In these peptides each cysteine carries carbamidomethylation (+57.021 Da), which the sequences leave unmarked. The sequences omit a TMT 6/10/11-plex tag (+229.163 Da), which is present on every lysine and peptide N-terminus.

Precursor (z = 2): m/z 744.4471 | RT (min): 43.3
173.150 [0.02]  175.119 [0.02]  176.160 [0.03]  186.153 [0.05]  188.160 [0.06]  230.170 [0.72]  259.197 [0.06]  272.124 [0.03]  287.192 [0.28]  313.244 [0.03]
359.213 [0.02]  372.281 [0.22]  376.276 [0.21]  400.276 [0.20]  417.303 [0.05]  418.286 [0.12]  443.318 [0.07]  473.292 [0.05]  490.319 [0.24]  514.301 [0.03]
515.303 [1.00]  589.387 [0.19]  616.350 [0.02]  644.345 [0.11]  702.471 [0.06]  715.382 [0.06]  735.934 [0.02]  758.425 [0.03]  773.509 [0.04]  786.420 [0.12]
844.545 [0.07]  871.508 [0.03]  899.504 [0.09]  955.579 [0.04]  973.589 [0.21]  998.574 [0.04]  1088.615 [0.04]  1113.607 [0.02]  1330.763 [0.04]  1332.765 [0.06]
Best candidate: GLN[Deamidated]EAAIVNK (prob. 99%)
Mass error: +2.4 ppm; Intensity explained: 87%; Cleavages seen: 9 of 9; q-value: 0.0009; Protein: Myomesin-1 (Myom1, Q62234); Species: Mus musculus; Observed mass: 1486.880 Da; Stretches of unproven order: none
Peak annotations: 376.276 -> y1+, 490.319 -> y2+, 589.387 -> y3+, 702.471 -> y4+, 773.509 -> y5+, 844.545 -> y6+, 973.589 -> y7+, 1088.615 -> y8+, 287.192 -> b1+, 400.276 -> b2+, 515.303 -> b3+, 644.345 -> b4+, 715.382 -> b5+, 786.420 -> b6+, 899.504 -> b7+, 998.574 -> b8+, 473.292 -> y2-NH3+, 955.579 -> y7-H2O+, 259.197 -> a1+, 372.281 -> a2+, 616.350 -> a4+, 758.425 -> a6+, 871.508 -> a7+, 735.934 -> parent-NH3++, 272.124 -> internal-EAA, 230.170 -> whole tag

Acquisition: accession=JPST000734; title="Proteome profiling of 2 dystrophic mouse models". Biological source: Mus musculus. Conditions of this sample: strain: C57BL/6 background; material: tibialis anterior muscle; health: mixed: healthy and Duchenne muscular dystrophy models; time: 80 weeks of age; multiplexed genotypes: wild type, mdx, mdx52 (3 mice each); fraction: IEF fraction 24. Digestion enzyme: trypsin. The instrument was Q Exactive, and the fragmentation method was HCD.